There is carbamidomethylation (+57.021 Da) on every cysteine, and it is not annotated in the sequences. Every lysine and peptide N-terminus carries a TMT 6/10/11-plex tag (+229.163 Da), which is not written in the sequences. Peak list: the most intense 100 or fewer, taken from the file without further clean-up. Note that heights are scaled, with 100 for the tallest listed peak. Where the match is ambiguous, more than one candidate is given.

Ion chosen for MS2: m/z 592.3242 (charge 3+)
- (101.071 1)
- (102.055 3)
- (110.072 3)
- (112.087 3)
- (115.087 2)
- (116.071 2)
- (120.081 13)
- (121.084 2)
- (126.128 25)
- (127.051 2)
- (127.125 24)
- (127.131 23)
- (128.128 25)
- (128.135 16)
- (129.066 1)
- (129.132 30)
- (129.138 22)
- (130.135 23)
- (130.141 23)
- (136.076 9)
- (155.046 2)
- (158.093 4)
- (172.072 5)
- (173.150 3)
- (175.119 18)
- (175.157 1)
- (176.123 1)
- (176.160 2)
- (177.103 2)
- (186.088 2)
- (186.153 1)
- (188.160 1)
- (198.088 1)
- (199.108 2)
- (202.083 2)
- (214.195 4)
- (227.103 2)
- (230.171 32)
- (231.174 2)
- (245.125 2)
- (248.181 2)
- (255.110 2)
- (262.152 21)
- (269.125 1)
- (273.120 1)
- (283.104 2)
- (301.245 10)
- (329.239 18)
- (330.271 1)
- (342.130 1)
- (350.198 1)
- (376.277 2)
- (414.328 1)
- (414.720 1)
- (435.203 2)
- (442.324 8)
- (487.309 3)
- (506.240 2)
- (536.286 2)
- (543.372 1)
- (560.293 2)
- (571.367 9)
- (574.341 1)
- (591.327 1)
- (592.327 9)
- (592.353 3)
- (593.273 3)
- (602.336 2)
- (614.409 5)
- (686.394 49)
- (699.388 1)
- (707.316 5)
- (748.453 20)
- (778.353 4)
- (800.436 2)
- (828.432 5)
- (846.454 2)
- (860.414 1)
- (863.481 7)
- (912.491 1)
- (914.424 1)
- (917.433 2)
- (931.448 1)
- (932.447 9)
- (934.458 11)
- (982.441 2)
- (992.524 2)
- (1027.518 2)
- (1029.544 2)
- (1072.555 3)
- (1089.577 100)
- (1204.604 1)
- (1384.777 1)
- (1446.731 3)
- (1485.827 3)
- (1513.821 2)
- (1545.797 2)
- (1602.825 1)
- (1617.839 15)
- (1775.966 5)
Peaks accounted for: 102.055 -> E immonium, 112.087 -> R-NH3 immonium, 126.128 -> tag reporter, 127.125 -> tag reporter, 127.131 -> tag reporter, 128.128 -> tag reporter, 128.135 -> tag reporter, 129.132 -> tag reporter, 129.138 -> tag reporter, 130.135 -> tag reporter, 130.141 -> tag reporter, 158.093 -> y1-NH3, 175.119 -> y1, 176.123 -> y1+i, 199.108 -> internal PE-CO, 227.103 -> internal PE, 230.171 -> whole tag, 231.174 -> whole tag+i, 245.125 -> y2-NH3, 262.152 -> y2, 301.245 -> a1, 329.239 -> b1, 342.130 -> internal EDP, 414.328 -> a2, 442.324 -> b2, 487.309 -> internal KE, 536.286 -> y7-H2O^2, 543.372 -> a3, 571.367 -> b3, 574.341 -> internal KES, 592.327 -> precursor^3, 602.336 -> internal EDK, 686.394 -> b4, 699.388 -> internal PEDK, 748.453 -> y4, 828.432 -> internal PEDKE, 846.454 -> y5-NH3, 863.481 -> y5, 912.491 -> b6, 992.524 -> y6, 1027.518 -> b7, 1072.555 -> y7-NH3, 1089.577 -> y7, 1204.604 -> y8, 1384.777 -> b8, 1446.731 -> y10, 1485.827 -> a9, 1513.821 -> b9
Call: VIEDPEDKESR, probability 0.99
Formula: C70[13C]8H129N17[15N]2O27 | Monoisotopic mass: 1773.9514 Da | Intensity explained: 79% | Cleavages seen: 10 of 10 | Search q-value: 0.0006 | Protein: tRNA (guanine(37)-N(1))-methyltransferase (TRMT5, Q32P41) | Species: Homo sapiens

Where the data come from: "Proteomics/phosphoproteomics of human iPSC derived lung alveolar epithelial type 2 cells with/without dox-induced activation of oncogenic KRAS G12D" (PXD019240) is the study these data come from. Origin (species): Homo sapiens. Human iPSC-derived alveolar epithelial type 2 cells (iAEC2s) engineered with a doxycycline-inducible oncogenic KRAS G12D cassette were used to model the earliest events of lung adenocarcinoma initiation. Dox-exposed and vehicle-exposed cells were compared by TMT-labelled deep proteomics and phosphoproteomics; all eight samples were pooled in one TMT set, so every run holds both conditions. Sample conditions: strain: iPSC line with NKX2-1 GFP and SFTPC tdTomato reporters; material: iPSC-derived alveolar epithelial type 2 cells; genotype: doxycycline-inducible KRAS G12D in AAVS1; extract: whole proteome; tmt mix: doxycycline vs vehicle. Proteolysis was carried out with trypsin. The measurements were made on Q Exactive HF-X. Fragments with a clear isotope pattern were recalculated as singly charged ions.